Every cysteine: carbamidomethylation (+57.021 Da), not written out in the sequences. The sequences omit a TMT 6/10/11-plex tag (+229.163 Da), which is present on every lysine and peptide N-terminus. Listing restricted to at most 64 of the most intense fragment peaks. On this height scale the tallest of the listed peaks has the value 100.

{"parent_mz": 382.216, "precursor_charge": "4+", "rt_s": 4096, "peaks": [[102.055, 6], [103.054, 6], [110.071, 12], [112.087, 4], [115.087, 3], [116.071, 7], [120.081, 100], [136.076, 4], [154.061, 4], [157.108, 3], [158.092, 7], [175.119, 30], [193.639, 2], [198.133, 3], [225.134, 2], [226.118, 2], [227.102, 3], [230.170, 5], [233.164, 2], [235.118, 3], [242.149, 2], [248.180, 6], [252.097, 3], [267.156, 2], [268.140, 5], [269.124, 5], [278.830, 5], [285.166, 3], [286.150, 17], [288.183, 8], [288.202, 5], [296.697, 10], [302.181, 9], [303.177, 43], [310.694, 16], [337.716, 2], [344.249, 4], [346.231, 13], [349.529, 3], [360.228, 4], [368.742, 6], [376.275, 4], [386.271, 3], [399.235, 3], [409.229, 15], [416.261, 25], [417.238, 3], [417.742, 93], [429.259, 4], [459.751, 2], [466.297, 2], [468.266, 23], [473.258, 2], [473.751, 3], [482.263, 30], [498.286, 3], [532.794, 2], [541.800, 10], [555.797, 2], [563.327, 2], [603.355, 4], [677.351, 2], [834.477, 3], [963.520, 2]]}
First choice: RPHVDEFLQR [99%]
Modified residues: only the fixed ones
Residues whose order the peaks leave open: P2-H3
Fragment matches: 102.055: imm E, 110.071: imm H, 112.087: imm R-NH3, 120.081: imm F, 157.108: y(1)-H2O, 158.092: y(1)-NH3, 175.119: y(1), 193.639: b(1)(2+), 230.170: whole tag, 235.118: internal PH, 242.149: internal LQ, 278.830: b(5)(3+), 285.166: y(2)-H2O, 286.150: y(2)-NH3, 302.181: b(3)-NH3(2+), 303.177: y(2), 310.694: b(3)(2+), 360.228: b(4)(2+), 386.271: b(1), 399.235: y(3)-NH3, 409.229: b(5)-NH3(2+), 416.261: y(3), 417.742: b(5)(2+), 466.297: b(2)-NH3, 473.258: b(6)-H2O(2+), 473.751: b(6)-NH3(2+), 482.263: b(6)(2+), 555.797: b(7)(2+), 563.327: y(4), 603.355: b(3)-NH3, 834.477: b(5), 963.520: b(6)

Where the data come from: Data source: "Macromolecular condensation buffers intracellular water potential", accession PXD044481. The analysed material came from Mus musculus. Sample conditions: material: primary lung fibroblasts; tmt channels: control, hypoosmotic, hyperosmotic, low temperature, high temperature (duplicates) mixed in one run. Proteolysis: trypsin. These are HCD spectra acquired on Q Exactive.